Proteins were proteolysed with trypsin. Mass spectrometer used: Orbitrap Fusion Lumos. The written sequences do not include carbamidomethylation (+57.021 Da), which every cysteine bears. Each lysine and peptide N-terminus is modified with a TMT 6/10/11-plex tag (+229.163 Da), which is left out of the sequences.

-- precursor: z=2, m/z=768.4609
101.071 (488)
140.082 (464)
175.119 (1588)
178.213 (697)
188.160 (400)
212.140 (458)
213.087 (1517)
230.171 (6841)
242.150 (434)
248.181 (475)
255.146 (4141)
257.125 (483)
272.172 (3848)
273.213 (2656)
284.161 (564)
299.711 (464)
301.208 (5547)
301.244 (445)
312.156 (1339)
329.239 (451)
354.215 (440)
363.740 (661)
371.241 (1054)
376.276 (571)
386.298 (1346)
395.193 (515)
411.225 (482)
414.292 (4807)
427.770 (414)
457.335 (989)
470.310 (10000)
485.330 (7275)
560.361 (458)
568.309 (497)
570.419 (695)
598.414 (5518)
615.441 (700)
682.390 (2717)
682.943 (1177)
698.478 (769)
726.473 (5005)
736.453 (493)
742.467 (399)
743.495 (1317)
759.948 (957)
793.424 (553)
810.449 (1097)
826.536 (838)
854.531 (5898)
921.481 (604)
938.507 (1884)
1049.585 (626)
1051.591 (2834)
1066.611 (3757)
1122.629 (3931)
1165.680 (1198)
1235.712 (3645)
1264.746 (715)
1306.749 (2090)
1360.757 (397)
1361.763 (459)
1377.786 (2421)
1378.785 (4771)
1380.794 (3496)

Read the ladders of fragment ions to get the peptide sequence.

With m/z 768.4609 and charge 2+, the precursor has a neutral mass of 1534.907 Da.

With water plus a proton (19.018) as the starting point, the y ladder from the C-terminus reads:
y1 175.119: +156.101 = R
y2 272.172: +97.053 = P
y3 371.241: +99.069 = V
y4 470.310: +99.069 = V
y6 682.390: +212.080 = possibly D + P (order not shown)
y7 810.449: +128.059 = Q
y8 938.507: +128.058 = Q
y9 1051.591: +113.084 = L/I
y10 1122.629: +71.038 = A
y11 1235.712: +113.083 = L/I
From the final y ion to the whole peptide (MH+): 300.20 = A with the terminal +229.16

b series, read from the N-terminus, starting from a proton (1.007):
b1 301.208: +300.201 = A with the terminal +229.16
b2 414.292: +113.084 = L/I
b3 485.330: +71.038 = A
b4 598.414: +113.084 = L/I
b5 726.473: +128.059 = Q
b6 854.531: +128.058 = Q
b8 1066.611: +212.080 = possibly D + P (order not shown)
b9 1165.680: +99.069 = V
b10 1264.746: +99.066 = V
End of the b ladder to MH+ - H2O: 253.16 = possibly P + R (order not shown)

From these steps alone: ALALQQ(212.080 Da)VVPR. Leu and Ile weigh the same, so both are written L.

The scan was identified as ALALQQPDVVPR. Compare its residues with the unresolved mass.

PD weighs 212.080, for the gap of 212.080.
Total: 1534.903 Da calculated, 1534.907 Da from the precursor.

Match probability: 0.99
Peak identities: y1 = 175.119; y2 = 272.172; y3 = 371.241; y4 = 470.310; y6 = 682.390; y7 = 810.449; y8 = 938.507; y9 = 1051.591; y10 = 1122.629; y11 = 1235.712; b1 = 301.208; b2 = 414.292; b3 = 485.330; b4 = 598.414; b5 = 726.473; b6 = 854.531; b8 = 1066.611; b9 = 1165.680; b10 = 1264.746; y2-NH3 = 255.146; y3-NH3 = 354.215; y5-NH3 = 568.309; y7-NH3 = 793.424; y8-NH3 = 921.481; b8-NH3 = 1049.585; a1 = 273.213; a2 = 386.298; a3 = 457.335; a4 = 570.419; a5 = 698.478; a6 = 826.536; parent-NH3(2+) = 759.948; int PD = 213.087; int LQ = 242.150; int QQ = 257.125; int PDV = 312.156; int PDVV = 411.225; immonium Q = 101.071; cleaved tag = 230.171